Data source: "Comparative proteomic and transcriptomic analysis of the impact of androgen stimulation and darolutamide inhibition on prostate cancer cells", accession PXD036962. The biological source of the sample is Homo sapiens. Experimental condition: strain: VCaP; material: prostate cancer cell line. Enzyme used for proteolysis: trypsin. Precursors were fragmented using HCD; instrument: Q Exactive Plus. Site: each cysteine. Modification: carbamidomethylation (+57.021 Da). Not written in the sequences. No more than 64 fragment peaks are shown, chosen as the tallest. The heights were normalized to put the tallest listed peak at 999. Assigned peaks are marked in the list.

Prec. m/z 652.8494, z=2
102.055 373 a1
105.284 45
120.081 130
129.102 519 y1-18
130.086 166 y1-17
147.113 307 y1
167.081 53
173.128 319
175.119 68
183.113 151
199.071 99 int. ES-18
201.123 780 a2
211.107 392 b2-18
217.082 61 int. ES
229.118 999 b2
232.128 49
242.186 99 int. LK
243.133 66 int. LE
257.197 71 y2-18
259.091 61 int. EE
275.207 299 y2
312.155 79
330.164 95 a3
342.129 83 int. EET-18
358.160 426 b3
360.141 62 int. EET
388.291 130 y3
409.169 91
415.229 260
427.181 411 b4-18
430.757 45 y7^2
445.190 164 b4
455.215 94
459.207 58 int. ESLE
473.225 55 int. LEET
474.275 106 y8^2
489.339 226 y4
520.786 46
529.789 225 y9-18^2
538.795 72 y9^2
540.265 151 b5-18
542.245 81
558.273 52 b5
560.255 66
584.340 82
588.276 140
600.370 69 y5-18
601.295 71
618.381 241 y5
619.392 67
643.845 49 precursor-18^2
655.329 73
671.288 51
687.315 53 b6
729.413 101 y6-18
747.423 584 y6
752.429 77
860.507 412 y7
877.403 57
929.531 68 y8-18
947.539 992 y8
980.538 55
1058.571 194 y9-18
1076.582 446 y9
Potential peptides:
- [Formyl]-TVESLEETLKK (prob. 0.90)
Mods: formylation on the N-terminus | Calculated mass: 1303.6871 Da | Precursor mass error: -2.2 ppm | Matched intensity: 82% | Cleavages seen: 9 of 10 | Protein's organism: Homo sapiens | Order not fixed by the main ion series: T1-V2